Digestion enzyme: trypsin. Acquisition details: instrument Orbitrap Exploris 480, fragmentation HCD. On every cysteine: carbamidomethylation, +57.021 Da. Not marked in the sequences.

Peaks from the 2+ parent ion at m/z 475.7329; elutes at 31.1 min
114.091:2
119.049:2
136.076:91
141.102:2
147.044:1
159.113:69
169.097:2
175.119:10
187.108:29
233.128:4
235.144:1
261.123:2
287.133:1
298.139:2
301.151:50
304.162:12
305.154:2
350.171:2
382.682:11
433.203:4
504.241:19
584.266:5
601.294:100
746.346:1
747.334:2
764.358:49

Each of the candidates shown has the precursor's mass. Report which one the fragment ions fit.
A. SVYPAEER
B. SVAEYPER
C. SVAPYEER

A, SVYPAEER. The b and y ions that match come to 10 for A, 5 for B and 6 for C.

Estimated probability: 99%
What each peak is:
175.119 y1
304.162 y2
433.203 y3
504.241 y4
601.294 y5
301.151 y5(2+)
764.358 y6
382.682 y6(2+)
187.108 b2
350.171 b3
287.133 y2-NH3
584.266 y5-NH3
746.346 y6-H2O
747.334 y6-NH3
169.097 b2-H2O
159.113 a2
233.128 int YP-CO
261.123 int YP
298.139 int PAE
136.076 immonium Y